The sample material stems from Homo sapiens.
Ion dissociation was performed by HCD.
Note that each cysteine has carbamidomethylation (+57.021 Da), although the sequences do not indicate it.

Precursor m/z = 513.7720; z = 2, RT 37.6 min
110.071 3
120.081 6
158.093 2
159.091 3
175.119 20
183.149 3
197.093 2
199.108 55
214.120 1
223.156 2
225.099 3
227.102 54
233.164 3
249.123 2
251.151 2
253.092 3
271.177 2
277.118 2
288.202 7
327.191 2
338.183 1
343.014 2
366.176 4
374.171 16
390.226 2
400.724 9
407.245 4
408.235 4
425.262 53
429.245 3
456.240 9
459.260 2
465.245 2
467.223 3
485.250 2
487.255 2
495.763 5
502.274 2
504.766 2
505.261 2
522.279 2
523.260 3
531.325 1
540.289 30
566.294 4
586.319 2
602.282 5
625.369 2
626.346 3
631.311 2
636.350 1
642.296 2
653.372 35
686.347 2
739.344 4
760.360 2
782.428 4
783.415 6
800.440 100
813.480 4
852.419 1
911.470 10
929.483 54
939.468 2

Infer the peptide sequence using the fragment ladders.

At charge 2+, a precursor m/z of 513.7720 gives a neutral mass of 1025.529 Da.

Start at 19.018 (water plus a proton) and follow the y series from the C-terminus:
y1 175.119: +156.101 = R
y2 288.202: +113.083 = L/I
y3 425.262: +137.060 = H
y4 540.289: +115.027 = D
y5 653.372: +113.083 = L/I
y6 800.440: +147.068 = F
y7 929.483: +129.043 = E
Last y -> MH+ (whole peptide): 97.05 = P

b ladder, read from the N-terminal end, beginning with a proton (1.007):
b2 227.102: +226.095 = possibly E + P
b3 374.171: +147.069 = F
b4 487.255: +113.084 = L/I
b5 602.282: +115.027 = D
b6 739.344: +137.062 = H
b7 852.419: +113.075 = L/I
Final b -> MH+ less water: 156.11 = R

Spectrum assigned to PEFLDHIR (calc. 1025.529 Da). Telling L from I takes more than these masses.

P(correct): 99%
Identified fragments:
ion	m/z
y6	800.440
a2	199.108
b2	227.102
y7	929.483
y3	425.262
y5	653.372
y4	540.289
y1	175.119
b3	374.171
y7-H2O	911.470
y7-H2O++	456.240
y6++	400.724
y2	288.202
y6-NH3	783.415
imm F	120.081
b5	602.282
y6-H2O	782.428
y3-NH3	408.235
int(LDH)	366.176
b6	739.344
int(DH-CO)	225.099
imm H	110.071
int(DH)	253.092
y4-NH3	523.260
y7++	465.245
y5++	327.191
int(EF-CO)	249.123
p-NH3++	505.261
y4-H2O	522.279
b4	487.255
y1-NH3	158.093
int(HI-CO)	223.156
p-H2O++	504.766
int(HI)	251.151
a4	459.260
y2-NH3	271.177
int(EF)	277.118
y5-NH3	636.350
b7	852.419